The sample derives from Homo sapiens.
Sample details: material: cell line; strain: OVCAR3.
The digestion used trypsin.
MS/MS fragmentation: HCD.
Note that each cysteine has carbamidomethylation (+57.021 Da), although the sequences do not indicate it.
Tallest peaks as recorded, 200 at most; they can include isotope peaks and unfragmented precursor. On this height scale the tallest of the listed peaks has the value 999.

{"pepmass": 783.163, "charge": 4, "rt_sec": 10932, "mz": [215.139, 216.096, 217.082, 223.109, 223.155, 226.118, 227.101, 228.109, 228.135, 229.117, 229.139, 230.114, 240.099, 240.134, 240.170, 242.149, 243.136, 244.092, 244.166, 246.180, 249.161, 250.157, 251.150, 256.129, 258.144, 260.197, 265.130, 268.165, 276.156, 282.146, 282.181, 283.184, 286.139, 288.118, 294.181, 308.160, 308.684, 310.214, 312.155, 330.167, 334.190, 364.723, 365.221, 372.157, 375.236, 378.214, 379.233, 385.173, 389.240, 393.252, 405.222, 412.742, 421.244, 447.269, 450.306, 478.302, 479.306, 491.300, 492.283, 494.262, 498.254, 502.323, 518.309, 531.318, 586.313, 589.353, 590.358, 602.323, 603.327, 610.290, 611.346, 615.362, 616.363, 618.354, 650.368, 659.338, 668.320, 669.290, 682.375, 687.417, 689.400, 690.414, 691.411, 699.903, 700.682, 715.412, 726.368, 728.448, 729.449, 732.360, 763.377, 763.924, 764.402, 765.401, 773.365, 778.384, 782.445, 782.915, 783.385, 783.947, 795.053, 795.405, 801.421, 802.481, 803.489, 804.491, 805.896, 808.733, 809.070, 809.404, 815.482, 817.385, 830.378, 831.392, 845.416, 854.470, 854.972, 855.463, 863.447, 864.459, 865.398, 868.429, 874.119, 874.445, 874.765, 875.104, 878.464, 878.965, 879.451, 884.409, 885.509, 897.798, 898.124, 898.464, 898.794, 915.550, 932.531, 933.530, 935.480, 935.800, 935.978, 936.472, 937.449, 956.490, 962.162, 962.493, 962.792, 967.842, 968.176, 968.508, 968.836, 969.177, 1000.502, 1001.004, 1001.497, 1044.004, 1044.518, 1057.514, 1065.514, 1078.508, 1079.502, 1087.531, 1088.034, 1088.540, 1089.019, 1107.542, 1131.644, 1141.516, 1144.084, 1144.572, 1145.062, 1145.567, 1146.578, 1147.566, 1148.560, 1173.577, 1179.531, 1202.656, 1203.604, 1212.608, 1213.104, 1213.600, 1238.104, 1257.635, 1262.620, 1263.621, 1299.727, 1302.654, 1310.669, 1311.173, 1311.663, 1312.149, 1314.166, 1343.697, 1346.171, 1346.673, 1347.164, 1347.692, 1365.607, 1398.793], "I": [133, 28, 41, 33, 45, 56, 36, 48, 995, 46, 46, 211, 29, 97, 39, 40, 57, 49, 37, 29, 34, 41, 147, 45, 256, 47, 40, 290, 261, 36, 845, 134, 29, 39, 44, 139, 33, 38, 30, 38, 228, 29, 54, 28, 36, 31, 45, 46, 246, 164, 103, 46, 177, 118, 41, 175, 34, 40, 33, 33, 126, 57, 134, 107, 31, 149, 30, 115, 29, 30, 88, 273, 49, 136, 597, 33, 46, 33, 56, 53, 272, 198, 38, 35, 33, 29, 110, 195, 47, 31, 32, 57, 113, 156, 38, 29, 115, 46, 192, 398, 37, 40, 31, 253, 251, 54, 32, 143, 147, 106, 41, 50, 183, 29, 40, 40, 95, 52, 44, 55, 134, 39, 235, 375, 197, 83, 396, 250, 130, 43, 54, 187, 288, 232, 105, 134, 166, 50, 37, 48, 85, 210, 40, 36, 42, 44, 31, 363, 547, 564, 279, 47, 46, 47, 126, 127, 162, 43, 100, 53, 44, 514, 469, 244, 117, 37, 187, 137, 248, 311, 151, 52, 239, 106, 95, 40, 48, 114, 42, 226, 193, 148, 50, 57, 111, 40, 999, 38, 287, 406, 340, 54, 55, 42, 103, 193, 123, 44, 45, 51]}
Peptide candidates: {"QVPIAPVHLSSEDGGDRLSTHELTSLLEK selected as M+1": "fairly confident"}
Modified residues: none
Theoretical neutral mass: 3127.6150 Da
Share of listed intensity explained: 53%
Fragment ions: 228.135 b2, 229.139 b2 M+1, 258.144 y2-18, 268.165 APV internal, 276.156 y2, 282.181 PIA internal, 283.184 PIA internal M+1, 308.160 b3-17, 310.214 VPI internal, 334.190 PVH internal, 379.233 PIAP internal, 389.240 y3, 405.222 APVH internal, 412.742 b8-18^2, 421.244 b4-17, 447.269 PVHL internal, 478.302 PIAPV internal, 479.306 PIAPV internal M+1, 491.300 b5-18, 492.283 b5-17, 502.323 y4, 589.353 y5, 590.358 y5 M+1, 615.362 PIAPVH internal, 616.363 PIAPVH internal M+1, 687.417 b7-18, 690.414 y6, 691.411 y6 M+1, 763.924 y13^2, 782.915 precursor^4, 808.733 y22^3, 809.070 y22^3 M+1, 809.404 y22^3 M+2, 874.119 y24^3, 878.464 y16^2, 878.965 y16^2 M+1, 897.798 y25^3, 898.124 y25^3 M+1, 898.464 y25^3 M+2, 898.794 y25^3 M+3, 932.531 y8, 933.530 y8 M+1, 935.480 y26^3, 935.978 y17^2, 936.472 b18^2, 967.842 y27^3, 968.176 y27^3 M+1, 968.508 y27^3 M+2, 968.836 y27^3 M+3, 1000.502 y18^2, 1001.004 y18^2 M+1, 1044.004 y19^2, 1078.508 y20-18^2, 1087.531 y20^2, 1088.034 y20^2 M+1, 1088.540 y20^2 M+2, 1144.084 y21^2, 1203.604 y22-18^2, 1212.608 y22^2, 1213.104 y22^2 M+1, 1213.600 y22^2 M+2, 1310.669 y24^2, 1311.173 y24^2 M+1, 1311.663 y24^2 M+2, 1314.166 b25^2, 1346.171 y25^2, 1346.673 y25^2 M+1, 1347.164 y25^2 M+2